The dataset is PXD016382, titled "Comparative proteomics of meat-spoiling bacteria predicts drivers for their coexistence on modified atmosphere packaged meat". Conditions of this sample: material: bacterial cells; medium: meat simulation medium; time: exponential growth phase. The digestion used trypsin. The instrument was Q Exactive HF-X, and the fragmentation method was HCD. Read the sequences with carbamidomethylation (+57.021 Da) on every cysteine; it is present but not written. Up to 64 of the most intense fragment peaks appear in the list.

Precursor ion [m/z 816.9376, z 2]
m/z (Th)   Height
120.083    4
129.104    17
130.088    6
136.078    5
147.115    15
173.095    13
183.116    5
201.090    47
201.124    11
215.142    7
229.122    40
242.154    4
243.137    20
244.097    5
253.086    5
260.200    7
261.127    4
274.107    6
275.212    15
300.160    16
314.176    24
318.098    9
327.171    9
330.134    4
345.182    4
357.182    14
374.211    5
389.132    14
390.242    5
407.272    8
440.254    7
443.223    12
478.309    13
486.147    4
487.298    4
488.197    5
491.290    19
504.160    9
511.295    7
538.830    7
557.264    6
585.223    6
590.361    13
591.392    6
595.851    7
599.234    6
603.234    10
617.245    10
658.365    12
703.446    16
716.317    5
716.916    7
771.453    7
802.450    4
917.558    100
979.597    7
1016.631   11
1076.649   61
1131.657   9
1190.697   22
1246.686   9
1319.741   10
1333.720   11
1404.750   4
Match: IDASDDVPTQIAFIK
Probability correct: 99%
Alternative assignments: none in contention
Precursor error: +12.2 ppm
Matched intensity: 46%
Bond coverage: 11 of 14
Order taken from the database: I1-D2, P8-Q10
Explained peaks:
ion	m/z
imm F	120.083
y1-H2O+	129.104
y1-NH3+	130.088
y1+	147.115
a2+	201.124
b2+	229.122
y2+	260.200
int. DAS	274.107
b3+	300.160
int. SDD	318.098
int. PTQ	327.171
int. DDV	330.134
y3-NH3+	390.242
y3+	407.272
int. PTQI	440.254
y4+	478.309
int. PTQIA	511.295
y5+	591.392
b6-H2O+	599.234
b6+	617.245
int. PTQIAF	658.365
b7+	716.317
y8+	917.558
y9+	1016.631
y10+	1131.657
y11+	1246.686
y12+	1333.720
y13+	1404.750